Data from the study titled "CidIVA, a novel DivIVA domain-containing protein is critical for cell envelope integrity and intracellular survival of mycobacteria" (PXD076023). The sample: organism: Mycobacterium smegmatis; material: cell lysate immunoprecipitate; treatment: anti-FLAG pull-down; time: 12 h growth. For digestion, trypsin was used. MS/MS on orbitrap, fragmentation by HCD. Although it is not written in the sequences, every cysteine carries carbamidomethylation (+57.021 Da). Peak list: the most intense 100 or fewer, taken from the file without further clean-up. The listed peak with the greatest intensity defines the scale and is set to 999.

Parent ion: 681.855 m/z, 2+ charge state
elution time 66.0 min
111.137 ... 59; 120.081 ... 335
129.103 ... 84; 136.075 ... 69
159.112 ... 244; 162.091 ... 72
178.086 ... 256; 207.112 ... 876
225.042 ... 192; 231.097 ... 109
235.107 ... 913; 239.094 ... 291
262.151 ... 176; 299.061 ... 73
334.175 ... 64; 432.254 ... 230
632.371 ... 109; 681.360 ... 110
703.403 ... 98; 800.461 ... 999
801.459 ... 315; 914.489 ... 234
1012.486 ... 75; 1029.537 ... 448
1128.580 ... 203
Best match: SFVDNPASIAVSR
Confidence: 99%
Mods: none
Molecular formula: C59H95N17O20
Matched intensity: 77%
Measured neutral mass: 1361.695 Da
Stretches of unproven order: S1-F2, S8-I9, A10-V11, S12-R13
Peaks accounted for:
imm. F: 120.081
a2: 207.112
b2: 235.107
y2: 262.151
b3: 334.175
y4: 432.254
y6: 632.371
y7: 703.403
y8: 800.461
y8 isotope: 801.459
y9: 914.489
y10-NH3: 1012.486
y10: 1029.537
y11: 1128.580